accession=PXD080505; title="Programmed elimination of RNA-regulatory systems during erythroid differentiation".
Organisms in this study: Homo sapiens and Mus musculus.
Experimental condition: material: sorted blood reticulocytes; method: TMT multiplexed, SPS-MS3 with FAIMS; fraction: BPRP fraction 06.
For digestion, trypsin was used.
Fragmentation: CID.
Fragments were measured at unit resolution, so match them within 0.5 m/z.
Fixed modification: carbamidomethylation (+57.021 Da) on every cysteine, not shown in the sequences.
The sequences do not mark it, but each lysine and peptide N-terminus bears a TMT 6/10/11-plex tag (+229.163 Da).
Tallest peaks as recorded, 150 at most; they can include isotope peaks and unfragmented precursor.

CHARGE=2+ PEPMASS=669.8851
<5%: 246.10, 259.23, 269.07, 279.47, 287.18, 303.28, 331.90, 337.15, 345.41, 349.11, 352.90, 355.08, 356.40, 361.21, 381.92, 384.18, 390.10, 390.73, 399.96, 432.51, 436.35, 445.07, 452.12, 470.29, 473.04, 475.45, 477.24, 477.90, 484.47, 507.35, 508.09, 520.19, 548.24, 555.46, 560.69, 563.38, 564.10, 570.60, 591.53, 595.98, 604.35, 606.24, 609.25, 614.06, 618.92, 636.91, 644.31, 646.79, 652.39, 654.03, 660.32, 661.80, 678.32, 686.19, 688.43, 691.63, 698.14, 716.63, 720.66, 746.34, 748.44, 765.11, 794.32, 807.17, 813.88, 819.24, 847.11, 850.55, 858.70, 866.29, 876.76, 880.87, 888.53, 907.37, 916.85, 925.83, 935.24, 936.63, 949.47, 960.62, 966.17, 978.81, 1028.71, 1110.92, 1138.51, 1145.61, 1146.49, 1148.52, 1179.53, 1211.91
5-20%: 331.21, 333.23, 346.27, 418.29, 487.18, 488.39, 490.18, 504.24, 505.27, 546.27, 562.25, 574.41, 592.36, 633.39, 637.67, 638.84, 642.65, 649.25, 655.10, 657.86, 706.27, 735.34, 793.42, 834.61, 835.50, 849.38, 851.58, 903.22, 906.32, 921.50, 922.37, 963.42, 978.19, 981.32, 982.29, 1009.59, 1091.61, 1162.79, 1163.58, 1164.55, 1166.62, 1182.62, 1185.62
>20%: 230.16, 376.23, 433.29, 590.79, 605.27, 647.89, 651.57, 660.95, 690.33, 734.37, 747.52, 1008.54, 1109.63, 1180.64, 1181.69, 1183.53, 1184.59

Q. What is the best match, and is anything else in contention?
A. TSSSGGSLGK (99%)

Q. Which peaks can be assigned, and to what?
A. 660.95 (precursor-H2O++), 433.29 (y2), 1008.54 (y9), 747.52 (y6), 376.23 (y1), 690.33 (y5), 706.27 (b6), 505.27 (b3), 963.42 (b9), 592.36 (b4), 921.50 (y8), 793.42 (b7), 649.25 (b5), 418.29 (b2), 834.61 (y7), 331.21 (b1), 906.32 (b8), 546.27 (y3), 574.41 (b4-H2O), 487.18 (b3-H2O), 1009.59 (y9 isotope), 633.39 (y4), 922.37 (y8 isotope), 888.53 (b8-H2O), 303.28 (a1), 794.32 (b7 isotope), 907.37 (b8 isotope), 688.43 (b6-H2O), 748.44 (y6 isotope)

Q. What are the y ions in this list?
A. y1, y2, y3, y4, y5, y6, y7, y8 and y9.

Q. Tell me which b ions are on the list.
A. b1, b2, b3, b4, b5, b6, b7, b8 and b9.

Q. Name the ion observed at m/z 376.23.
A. m/z 376.23 = y1; the last residue (K), charge 1+.